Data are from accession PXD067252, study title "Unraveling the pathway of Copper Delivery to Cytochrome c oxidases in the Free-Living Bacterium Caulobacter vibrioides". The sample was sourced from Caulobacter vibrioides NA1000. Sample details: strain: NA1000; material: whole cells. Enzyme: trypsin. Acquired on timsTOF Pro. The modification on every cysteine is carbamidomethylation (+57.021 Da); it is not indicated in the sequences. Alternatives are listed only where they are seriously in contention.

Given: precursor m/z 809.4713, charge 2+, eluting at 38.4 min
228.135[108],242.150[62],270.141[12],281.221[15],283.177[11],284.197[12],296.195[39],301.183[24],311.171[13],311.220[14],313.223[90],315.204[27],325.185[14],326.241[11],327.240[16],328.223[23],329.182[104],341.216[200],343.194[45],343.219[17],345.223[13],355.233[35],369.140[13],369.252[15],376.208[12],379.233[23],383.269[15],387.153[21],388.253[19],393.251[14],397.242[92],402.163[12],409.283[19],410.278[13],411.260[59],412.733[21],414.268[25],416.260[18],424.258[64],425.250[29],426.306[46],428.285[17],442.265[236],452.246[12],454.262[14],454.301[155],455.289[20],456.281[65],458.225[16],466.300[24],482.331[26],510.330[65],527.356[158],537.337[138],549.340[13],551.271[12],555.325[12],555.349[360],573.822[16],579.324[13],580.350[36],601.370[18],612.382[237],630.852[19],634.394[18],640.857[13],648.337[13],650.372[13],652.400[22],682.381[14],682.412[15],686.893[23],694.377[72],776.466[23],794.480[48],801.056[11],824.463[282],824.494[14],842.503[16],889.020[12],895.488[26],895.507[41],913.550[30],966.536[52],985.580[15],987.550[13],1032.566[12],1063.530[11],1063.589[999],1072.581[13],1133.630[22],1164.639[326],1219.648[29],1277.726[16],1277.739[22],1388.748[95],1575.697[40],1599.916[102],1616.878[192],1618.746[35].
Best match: GAVILTPAAPDPVAVAR - 0.99
Formula: C73H124N20O21
Error: +1.9 ppm
Backbone bonds with an ion: 10 of 16
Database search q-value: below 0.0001
Protein: tRNA threonylcarbamoyl adenosine modification protein, YeaZ family (CCNA_00057, A0A0H3C4D9)
Position in protein: 168-184
Species: Caulobacter vibrioides
Ions assigned: 345.22 = y3, 416.26 = y4, 612.38 = y6, 824.46 = y8, 412.73 = y8 2+, 895.51 = y9, 966.54 = y10, 1063.59 = y11, 1164.64 = y12, 1277.73 = y13, 228.14 = b3, 341.22 = b4, 454.30 = b5, 555.35 = b6, 652.40 = b7, 794.48 = b9, 573.82 = y12-H2O 2+, 630.85 = y13-NH3 2+, 686.89 = y14-H2O 2+, 537.34 = b6-H2O, 634.39 = b7-H2O, 776.47 = b9-H2O, 313.22 = a4, 426.31 = a5, 527.36 = a6, 242.15 = internal AVA, 284.20 = internal AVI, 326.24 = internal VIL, 328.22 = internal ILT